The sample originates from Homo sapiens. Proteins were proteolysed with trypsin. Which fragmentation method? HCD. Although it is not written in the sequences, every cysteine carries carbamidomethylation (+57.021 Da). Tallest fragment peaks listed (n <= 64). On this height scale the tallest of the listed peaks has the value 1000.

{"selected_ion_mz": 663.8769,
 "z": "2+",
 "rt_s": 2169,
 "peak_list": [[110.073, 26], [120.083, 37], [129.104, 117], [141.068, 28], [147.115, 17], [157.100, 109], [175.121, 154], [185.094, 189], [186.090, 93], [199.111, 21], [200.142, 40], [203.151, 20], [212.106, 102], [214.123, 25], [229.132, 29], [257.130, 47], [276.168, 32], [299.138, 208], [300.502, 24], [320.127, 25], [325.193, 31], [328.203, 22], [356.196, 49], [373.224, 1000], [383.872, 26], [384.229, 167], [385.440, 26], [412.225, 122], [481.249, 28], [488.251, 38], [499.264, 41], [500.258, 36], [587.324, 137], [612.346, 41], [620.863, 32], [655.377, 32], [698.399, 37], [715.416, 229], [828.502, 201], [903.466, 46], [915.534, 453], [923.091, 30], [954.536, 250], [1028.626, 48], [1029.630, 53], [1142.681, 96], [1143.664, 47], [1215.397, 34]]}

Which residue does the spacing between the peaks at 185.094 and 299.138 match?
Taking the difference yields 114.044, in agreement with asparagine (N), residue mass 114.043.

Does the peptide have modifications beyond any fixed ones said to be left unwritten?
No, none.

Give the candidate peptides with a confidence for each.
{"SPNISLKVDPTR": 0.99}

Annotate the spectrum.
ion	m/z
a2	157.100
y1	175.121
b2	185.094
PT internal	199.111
PN internal	212.106
y2	276.168
b3	299.138
PNI internal	325.193
y3-NH3	356.196
y3	373.224
a4	384.229
b4	412.225
b5-H2O	481.249
y4	488.251
b5	499.264
y5	587.324
b6	612.346
p-NH3²⁺	655.377
y6-NH3	698.399
y6	715.416
y7	828.502
y8	915.534
b9	954.536
y9	1028.626
y9 13C	1029.630
y10	1142.681

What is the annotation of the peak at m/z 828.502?
m/z 828.502, ion y7, the last 7 residues (LKVDPTR), charge 1+.